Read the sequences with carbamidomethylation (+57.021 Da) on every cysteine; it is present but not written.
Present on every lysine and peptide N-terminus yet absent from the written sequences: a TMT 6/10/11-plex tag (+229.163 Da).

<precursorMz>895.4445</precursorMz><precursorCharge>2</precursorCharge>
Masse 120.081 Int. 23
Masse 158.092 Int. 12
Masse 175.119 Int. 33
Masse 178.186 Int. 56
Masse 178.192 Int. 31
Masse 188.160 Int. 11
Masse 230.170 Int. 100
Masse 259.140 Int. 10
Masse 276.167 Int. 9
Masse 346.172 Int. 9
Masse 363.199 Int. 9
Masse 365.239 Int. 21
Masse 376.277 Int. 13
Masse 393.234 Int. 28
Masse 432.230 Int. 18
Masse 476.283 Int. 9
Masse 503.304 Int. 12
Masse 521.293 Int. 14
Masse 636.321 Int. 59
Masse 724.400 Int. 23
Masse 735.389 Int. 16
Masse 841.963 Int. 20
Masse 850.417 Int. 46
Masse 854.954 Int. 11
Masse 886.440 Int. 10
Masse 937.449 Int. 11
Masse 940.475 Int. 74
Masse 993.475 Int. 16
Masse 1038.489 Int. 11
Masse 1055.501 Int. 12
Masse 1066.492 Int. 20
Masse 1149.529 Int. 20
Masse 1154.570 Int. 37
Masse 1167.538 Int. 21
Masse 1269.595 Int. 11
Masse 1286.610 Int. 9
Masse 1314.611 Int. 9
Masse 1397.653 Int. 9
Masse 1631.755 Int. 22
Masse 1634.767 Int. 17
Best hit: YQDVDSETFISTR [firm]
Modified residues: only the fixed ones; Calculated mass: 1788.8733 Da; Matched intensity: 75%; Cleavages seen: 12 of 12; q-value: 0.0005; Protein match: Threonine synthase-like 1 (THNSL1, Q8IYQ7); Residues: 223-235; Taxon: Homo sapiens; Residues the ladder does not order: none
Matched peaks:
Masse 120.081 Int. 23 [imm(F)]
Masse 158.092 Int. 12 [y1-NH3]
Masse 175.119 Int. 33 [y1]
Masse 178.186 Int. 56 [none]
Masse 178.192 Int. 31 [none]
Masse 188.160 Int. 11 [none]
Masse 230.170 Int. 100 [intact tag]
Masse 259.140 Int. 10 [y2-NH3]
Masse 276.167 Int. 9 [y2]
Masse 346.172 Int. 9 [y3-NH3]
Masse 363.199 Int. 9 [y3]
Masse 365.239 Int. 21 [a1]
Masse 376.277 Int. 13 [none]
Masse 393.234 Int. 28 [b1]
Masse 432.230 Int. 18 [none]
Masse 476.283 Int. 9 [y4]
Masse 503.304 Int. 12 [none]
Masse 521.293 Int. 14 [b2]
Masse 636.321 Int. 59 [b3]
Masse 724.400 Int. 23 [y6]
Masse 735.389 Int. 16 [b4]
Masse 841.963 Int. 20 [none]
Masse 850.417 Int. 46 [b5]
Masse 854.954 Int. 11 [none]
Masse 886.440 Int. 10 [precursor-H2O^2]
Masse 937.449 Int. 11 [b6]
Masse 940.475 Int. 74 [y8]
Masse 993.475 Int. 16 [none]
Masse 1038.489 Int. 11 [a7]
Masse 1055.501 Int. 12 [y9]
Masse 1066.492 Int. 20 [b7]
Masse 1149.529 Int. 20 [b8-H2O]
Masse 1154.570 Int. 37 [y10]
Masse 1167.538 Int. 21 [b8]
Masse 1269.595 Int. 11 [y11]
Masse 1286.610 Int. 9 [a9]
Masse 1314.611 Int. 9 [b9]
Masse 1397.653 Int. 9 [y12]
Masse 1631.755 Int. 22 [none]
Masse 1634.767 Int. 17 [none]

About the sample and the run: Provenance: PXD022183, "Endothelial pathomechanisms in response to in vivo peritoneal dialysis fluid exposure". The biological source of the sample is Homo sapiens. Micro-dissected arteriolar rings lysed in urea/thiourea/CHAPS buffer, FASP tryptic digestion, TMT 10-plex labelling, pooled, high-pH reverse-phase offline fractionation, low-pH nano-LC-MS/MS with data-dependent top-15 HCD on Orbitrap. Enzyme used for proteolysis: trypsin. Tandem mass spectra were obtained on Q Exactive by means of HCD fragmentation.